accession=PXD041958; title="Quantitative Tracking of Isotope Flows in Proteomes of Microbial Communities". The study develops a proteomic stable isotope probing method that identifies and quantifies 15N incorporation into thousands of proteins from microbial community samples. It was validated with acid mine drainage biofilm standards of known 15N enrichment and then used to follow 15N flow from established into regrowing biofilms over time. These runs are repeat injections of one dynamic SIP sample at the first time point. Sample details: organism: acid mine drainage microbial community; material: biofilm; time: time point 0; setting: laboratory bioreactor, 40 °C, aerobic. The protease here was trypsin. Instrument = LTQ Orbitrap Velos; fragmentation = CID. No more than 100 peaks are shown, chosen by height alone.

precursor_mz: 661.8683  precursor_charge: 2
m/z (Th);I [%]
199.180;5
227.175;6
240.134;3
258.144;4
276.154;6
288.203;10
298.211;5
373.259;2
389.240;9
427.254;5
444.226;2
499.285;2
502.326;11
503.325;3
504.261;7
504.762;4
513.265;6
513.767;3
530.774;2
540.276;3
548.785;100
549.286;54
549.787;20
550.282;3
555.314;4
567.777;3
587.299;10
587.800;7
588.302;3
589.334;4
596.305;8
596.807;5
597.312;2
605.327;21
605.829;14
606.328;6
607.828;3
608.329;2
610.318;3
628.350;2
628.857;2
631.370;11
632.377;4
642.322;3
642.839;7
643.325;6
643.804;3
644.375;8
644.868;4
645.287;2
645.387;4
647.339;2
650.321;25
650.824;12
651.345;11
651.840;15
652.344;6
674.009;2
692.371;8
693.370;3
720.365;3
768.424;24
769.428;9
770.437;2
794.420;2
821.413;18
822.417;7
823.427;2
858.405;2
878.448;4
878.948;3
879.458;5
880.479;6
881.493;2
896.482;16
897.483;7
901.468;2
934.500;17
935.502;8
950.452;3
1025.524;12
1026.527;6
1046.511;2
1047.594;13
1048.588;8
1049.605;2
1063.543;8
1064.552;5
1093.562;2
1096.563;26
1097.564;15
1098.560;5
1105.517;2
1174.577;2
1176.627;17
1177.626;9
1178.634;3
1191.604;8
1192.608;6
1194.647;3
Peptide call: LLAEQHELLEK (prob. 99%)
Elemental formula: C59H99N15O19
Monoisotopic mass: 1321.7242 Da
Error: -1.6 ppm
Intensity explained: 68%
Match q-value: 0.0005
Measured neutral mass: 1321.722 Da
What each peak is: 276.154 -> y2, 389.240 -> y3, 502.326 -> y4, 631.370 -> y5, 768.424 -> y6, 896.482 -> y7, 1025.524 -> y8, 513.265 -> y8^2+, 1096.563 -> y9, 548.785 -> y9^2+, 605.327 -> y10^2+, 227.175 -> b2, 298.211 -> b3, 427.254 -> b4, 555.314 -> b5, 692.371 -> b6, 821.413 -> b7, 934.500 -> b8, 1047.594 -> b9, 1176.627 -> b10, 258.144 -> y2-H2O, 879.458 -> y7-NH3, 504.261 -> y8-H2O^2+, 540.276 -> y9-NH3^2+, 199.180 -> a2, 503.325 -> y4 iso1, 504.762 -> y8-H2O^2+ iso1, 513.767 -> y8^2+ iso1, 549.286 -> y9^2+ iso1, 549.787 -> y9^2+ iso2, 605.829 -> y10^2+ iso1, 606.328 -> y10^2+ iso2, 632.377 -> y5 iso1, 693.370 -> b6 iso1, 769.428 -> y6 iso1, 770.437 -> y6 iso2, 822.417 -> b7 iso1, 823.427 -> b7 iso2, 897.483 -> y7 iso1, 935.502 -> b8 iso1, 1026.527 -> y8 iso1, 1048.588 -> b9 iso1, 1097.564 -> y9 iso1, 1098.560 -> y9 iso2, 1177.626 -> b10 iso1, 1178.634 -> b10 iso2